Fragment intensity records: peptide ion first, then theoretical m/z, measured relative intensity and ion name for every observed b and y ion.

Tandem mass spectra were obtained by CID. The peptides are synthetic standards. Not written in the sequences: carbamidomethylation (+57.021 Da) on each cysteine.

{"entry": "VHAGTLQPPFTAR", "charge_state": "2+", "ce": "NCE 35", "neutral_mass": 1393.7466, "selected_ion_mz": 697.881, "mz_array": [1158.627,1087.589,1048.557,1030.568,929.520,816.436,804.436,707.383,688.378,648.346,610.825,591.325,579.817,579.325,524.782,466.241,408.722,365.193,347.204,308.172,237.135], "intensity_array": [19,9,1,2,6,10,1,17,100,11,3,2,3,9,1,3,3,1,1,5,6], "label": ["y11","y10","b10","y9","y8","y7","b8","b7","y6","y12^2","b12^2","y5","y11^2","b6","b10^2","b5","y7^2","b4","y3","b3","b2"]}

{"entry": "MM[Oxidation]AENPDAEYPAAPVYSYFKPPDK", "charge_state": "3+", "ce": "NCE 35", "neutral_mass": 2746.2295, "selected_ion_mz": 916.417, "mz_array": [1579.816,1411.726,1407.556,1340.688,1336.518,1308.602,1301.069,1243.636,1235.084,1199.566,1168.429,1146.503,1144.567,1135.044,1078.023,1029.496,1005.365,981.504,971.983,936.464,894.472,876.323,871.943,805.286,790.411,741.885,731.409,706.366,690.259,670.848,593.206,584.340,572.787,479.163,456.245,350.120,279.083], "intensity_array": [5,1,7,11,2,2,3,2,33,21,11,2,6,39,100,6,7,4,11,3,9,4,10,2,22,2,3,3,2,17,10,2,2,5,10,5,3], "label": ["y14","y12","b13","y11","b12","y23^2","b23^2","y10","y22^2","y21^2","b10","b20^2","y9","y20^2","y19^2","y18^2","b9","y8","y17^2","y16^2","y7","b8","y15^2","b7","y14^2","y13^2","y6","y12^2","b6","y11^2","b5","y5","y9^2","b4","y4","b3","b2"]}

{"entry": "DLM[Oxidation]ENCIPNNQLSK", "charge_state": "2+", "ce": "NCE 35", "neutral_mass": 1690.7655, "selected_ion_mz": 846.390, "mz_array": [1545.667,1458.635,1345.551,1316.626,1217.493,1187.584,1073.541,913.510,892.354,800.426,788.877,779.270,732.334,703.373,619.239,589.330,505.196,475.287,347.229], "intensity_array": [2,3,2,2,1,3,4,6,34,100,1,6,9,1,2,2,2,2,2], "label": ["b13","b12","b11","y11","b10","y10","y9","y8","b7","y7","y13^2","b6","y12^2","y6","b5","y5","b4","y4","y3"]}

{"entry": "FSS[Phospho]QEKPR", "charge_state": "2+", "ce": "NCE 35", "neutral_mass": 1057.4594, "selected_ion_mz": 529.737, "mz_array": [911.398,884.355,824.366,787.302,659.207,657.368,456.203,442.681,412.687,402.106,400.267,394.155,329.188,272.172,235.108,175.119], "intensity_array": [5,7,3,36,29,100,21,10,44,13,58,5,41,94,13,22], "label": ["y7","b7","y6","b6","b5","y5","y7^2","b7^2","y6^2","b3","y3","b6^2","y5^2","y2","b2","y1"]}

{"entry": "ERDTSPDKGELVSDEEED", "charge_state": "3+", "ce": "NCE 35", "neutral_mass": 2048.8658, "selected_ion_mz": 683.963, "mz_array": [1121.448,960.919,958.921,935.384,929.432,894.400,829.879,825.355,822.300,801.337,774.831,765.358,731.315,723.232,707.844,664.328,636.200,625.275,614.794,589.258,558.252,521.173,502.226,493.731,465.220,401.178,392.130,286.151,263.087], "intensity_array": [1,4,39,6,1,58,23,1,14,4,1,12,6,54,18,100,9,4,34,14,17,4,2,2,3,1,4,1,6], "label": ["y10","y17^2","b17^2","y8","b8","b16^2","b15^2","y15^2","y7","b7","y14^2","b14^2","y13^2","y6","b13^2","b12^2","y5","y11^2","b11^2","b5","b10^2","y4","b4","b9^2","b8^2","b3","y3","b2","y2"]}

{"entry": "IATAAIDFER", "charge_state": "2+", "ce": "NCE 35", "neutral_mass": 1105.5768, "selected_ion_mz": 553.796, "mz_array": [993.500,932.472,922.463,821.415,803.430,750.378,679.341,656.361,566.257,541.334,497.254,461.735,451.230,428.250,411.211,357.213,340.174,304.162,286.176,185.128,175.119], "intensity_array": [7,6,89,36,4,85,100,12,74,23,4,67,22,39,4,13,3,6,14,15,3], "label": ["y9","b9","y8","y7","b8","y6","y5","b7","y4","b6","y9^2","y8^2","y3","b5","y7^2","b4","y5^2","y2","b3","b2","y1"]}